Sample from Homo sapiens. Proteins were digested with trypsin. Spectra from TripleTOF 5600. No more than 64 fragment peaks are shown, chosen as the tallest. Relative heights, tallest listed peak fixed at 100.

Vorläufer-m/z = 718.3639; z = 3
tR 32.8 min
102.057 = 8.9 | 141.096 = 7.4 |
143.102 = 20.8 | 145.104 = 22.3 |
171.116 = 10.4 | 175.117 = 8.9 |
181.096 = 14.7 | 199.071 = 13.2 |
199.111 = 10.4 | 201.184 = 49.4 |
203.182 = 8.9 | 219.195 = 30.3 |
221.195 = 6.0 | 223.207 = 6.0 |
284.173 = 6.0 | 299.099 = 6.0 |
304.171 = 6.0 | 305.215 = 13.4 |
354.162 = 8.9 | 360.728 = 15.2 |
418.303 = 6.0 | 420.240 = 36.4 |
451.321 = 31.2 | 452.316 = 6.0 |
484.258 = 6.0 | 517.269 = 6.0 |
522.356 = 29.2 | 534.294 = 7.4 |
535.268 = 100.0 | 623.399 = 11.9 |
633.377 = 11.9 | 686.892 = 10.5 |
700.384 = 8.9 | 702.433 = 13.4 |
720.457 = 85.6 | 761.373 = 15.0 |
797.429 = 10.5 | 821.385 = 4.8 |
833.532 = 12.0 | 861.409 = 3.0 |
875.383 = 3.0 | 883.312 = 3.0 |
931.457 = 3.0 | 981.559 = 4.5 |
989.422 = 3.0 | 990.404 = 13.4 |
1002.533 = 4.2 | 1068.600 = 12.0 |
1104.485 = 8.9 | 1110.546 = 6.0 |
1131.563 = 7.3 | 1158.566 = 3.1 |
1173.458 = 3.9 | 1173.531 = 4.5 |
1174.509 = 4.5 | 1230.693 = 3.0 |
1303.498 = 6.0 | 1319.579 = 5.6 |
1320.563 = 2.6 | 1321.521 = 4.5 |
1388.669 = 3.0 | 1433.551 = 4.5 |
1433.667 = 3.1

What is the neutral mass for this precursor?
2152.070 Da, obtained as 3 × (m/z − 1.00728).

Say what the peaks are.
451.321 (y1 +K(+304.21)), 522.356 (y2 +A), 623.399 (y3 +T), 720.457 (y4 +P), 360.728 (y4 2+), 833.532 (y5 +L), 420.240 (b1 +(+304.21)-D), 535.268 (b2 +D), 761.373 (b4 +PE), 1104.485 (b7 +NDN), 1320.563 (b9 +SE), 702.433 (y4-H2O), 1303.498 (b9-NH3), 102.057 (immonium E), 305.215 (cleaved tag)

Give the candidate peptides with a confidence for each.
(+304.21)-DDPENDNSELPTAK(+304.21) (very high)

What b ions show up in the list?
b1, b2, b4, b7 and b9.

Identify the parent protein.
Ubiquitin carboxyl-terminal hydrolase 7 (USP7, Q93009), residues 771 to 784.